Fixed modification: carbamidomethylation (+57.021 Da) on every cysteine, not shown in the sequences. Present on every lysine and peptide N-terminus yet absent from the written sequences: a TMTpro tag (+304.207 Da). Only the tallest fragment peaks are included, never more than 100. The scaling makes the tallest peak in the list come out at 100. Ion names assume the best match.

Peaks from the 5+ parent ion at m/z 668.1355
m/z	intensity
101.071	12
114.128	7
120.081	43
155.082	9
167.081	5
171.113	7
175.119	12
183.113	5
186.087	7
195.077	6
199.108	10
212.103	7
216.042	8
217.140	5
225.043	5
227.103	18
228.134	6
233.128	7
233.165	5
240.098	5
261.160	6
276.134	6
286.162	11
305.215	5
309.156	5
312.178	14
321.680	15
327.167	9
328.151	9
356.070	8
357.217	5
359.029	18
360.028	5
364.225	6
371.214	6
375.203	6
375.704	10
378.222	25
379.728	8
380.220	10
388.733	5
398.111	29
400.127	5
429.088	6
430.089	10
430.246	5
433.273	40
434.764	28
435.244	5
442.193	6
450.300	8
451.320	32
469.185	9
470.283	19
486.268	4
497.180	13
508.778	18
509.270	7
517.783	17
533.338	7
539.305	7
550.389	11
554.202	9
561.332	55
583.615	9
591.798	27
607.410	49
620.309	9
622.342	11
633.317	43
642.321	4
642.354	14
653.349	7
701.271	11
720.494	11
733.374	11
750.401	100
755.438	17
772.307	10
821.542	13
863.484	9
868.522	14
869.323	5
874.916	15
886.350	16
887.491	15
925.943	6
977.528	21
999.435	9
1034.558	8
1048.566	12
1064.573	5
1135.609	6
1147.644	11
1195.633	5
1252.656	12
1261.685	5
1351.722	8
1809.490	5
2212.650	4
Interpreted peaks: {"175.119": "y1", "312.178": "y2", "539.305": "y4", "653.349": "y5", "750.401": "y6", "375.704": "y6²⁺", "863.484": "y7", "977.528": "y8", "1048.566": "y9", "1195.633": "y10", "1252.656": "y11", "1351.722": "y12", "874.916": "y15²⁺", "583.615": "y15³⁺", "433.273": "b1", "561.332": "b2", "887.491": "b5", "1034.558": "b6", "1147.644": "b7", "1261.685": "b8", "733.374": "y6-NH3", "533.338": "a2", "276.134": "int(GFA)", "309.156": "int(QPT-H2O)", "327.167": "int(QPT)", "328.151": "int(PET)", "375.203": "int(FIN)", "398.111": "int(PGY[Phospho])", "400.127": "int(GY[Phospho]V)", "442.193": "int(NPET)", "497.180": "int(PGY[Phospho]V)", "554.202": "int(PGY[Phospho]VG)", "701.271": "int(PGY[Phospho]VGF)", "101.071": "imm. Q", "120.081": "imm. F", "216.042": "imm. Y(ph)", "305.215": "whole tag"}
Top hit: QQPTQFINPETPGY[Phospho]VGFANLPNQVHR
Probability: 99%
Modifications: phosphorylation on Y14; Precursor error: -0.1 ppm; Explained intensity: 45%; Measured neutral mass: 3335.641 Da; Stretches of unproven order: P3-Q5, P9-T11, P12-Y14, Q23-V24

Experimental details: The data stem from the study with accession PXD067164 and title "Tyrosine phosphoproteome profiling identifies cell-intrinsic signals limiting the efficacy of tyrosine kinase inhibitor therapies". Taxonomy: Homo sapiens. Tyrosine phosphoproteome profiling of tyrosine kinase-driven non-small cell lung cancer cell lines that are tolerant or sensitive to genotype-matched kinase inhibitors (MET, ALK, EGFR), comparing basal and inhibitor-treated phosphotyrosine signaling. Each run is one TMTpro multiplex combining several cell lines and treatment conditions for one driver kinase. Experimental condition: material: cultured cancer cells; medium: RPMI-1640 with 10% FBS; extract: phosphotyrosine peptide immunoprecipitation then Fe-NTA enrichment. Digested with trypsin. The spectra come from Orbitrap Exploris 480, and fragmentation was by HCD.